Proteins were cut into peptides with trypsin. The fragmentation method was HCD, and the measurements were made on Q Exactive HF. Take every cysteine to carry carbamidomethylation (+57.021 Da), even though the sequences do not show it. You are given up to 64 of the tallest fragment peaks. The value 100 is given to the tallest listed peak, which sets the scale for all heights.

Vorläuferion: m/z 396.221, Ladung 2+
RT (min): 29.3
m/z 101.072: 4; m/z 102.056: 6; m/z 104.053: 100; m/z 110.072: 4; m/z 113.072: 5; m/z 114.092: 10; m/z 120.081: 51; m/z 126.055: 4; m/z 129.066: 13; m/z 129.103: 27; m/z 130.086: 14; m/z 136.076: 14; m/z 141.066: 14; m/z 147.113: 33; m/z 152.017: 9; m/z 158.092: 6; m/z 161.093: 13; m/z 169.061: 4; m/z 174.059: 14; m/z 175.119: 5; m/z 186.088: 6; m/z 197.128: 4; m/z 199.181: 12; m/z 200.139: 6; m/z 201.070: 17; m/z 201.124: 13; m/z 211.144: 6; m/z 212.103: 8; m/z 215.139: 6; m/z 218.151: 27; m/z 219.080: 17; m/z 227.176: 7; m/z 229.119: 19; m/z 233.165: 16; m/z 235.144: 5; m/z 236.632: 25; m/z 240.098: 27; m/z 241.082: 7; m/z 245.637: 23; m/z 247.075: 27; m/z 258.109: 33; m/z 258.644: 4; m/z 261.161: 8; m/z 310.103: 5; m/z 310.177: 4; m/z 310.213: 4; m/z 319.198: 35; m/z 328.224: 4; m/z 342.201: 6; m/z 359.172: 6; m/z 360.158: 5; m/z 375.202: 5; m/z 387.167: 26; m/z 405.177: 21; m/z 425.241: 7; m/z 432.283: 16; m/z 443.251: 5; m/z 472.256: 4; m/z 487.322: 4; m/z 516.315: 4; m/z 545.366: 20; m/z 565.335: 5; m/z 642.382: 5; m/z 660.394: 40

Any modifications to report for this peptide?
No modifications to list.

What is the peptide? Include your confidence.
MDLLTAK
Match confidence: confident
Alternatives: none

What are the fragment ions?
y1 = 147.113, y2 = 218.151, y3 = 319.198, y4 = 432.283, y5 = 545.366, y6 = 660.394, b2 = 247.075, b3 = 360.158, y1-H2O = 129.103, y1-NH3 = 130.086, y2-H2O = 200.139, y2-NH3 = 201.124, y6-H2O = 642.382, a2 = 219.080, internal-LLT-H2O = 310.213, internal-LLT = 328.224, internal-DLL = 342.201, internal-DLLT = 443.251, M immonium = 104.053

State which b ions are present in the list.
b2 and b3.

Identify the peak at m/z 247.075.
Peak m/z 247.075 -> b2: the first 2 residues (MD), charge 1+.